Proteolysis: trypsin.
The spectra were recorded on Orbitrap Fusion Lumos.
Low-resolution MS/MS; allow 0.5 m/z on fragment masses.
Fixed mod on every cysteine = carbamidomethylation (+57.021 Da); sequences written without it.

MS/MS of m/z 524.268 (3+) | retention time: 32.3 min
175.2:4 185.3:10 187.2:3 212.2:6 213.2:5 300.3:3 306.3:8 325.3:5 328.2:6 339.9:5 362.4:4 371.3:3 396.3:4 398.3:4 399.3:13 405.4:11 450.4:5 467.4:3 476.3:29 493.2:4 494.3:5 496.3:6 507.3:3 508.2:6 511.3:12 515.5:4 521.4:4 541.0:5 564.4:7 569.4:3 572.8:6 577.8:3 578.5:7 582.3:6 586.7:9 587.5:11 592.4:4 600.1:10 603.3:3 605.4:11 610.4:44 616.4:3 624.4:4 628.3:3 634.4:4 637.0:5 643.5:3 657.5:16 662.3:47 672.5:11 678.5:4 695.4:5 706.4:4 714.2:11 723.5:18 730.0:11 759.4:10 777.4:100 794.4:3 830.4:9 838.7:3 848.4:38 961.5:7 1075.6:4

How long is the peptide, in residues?
Residues: 15.

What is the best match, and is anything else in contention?
LVDAPNLADGEAVMR [very strong]

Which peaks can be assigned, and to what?
y1 175.2
a2 185.3
a3 300.3
y2 306.3
b3 328.2
b7²⁺ 362.4
a4 371.3
b4 399.3
y3 405.4
y4 476.3
b5 496.3
a6 582.3
y11²⁺ 586.7
b6-H2O 592.4
y5 605.4
b6 610.4
b13-H2O²⁺ 624.4
y6 662.3
b7-NH3 706.4
b7 723.5
y7-H2O 759.4
y7 777.4
b8 794.4
y8-H2O 830.4
y8 848.4
y9 961.5
y10 1075.6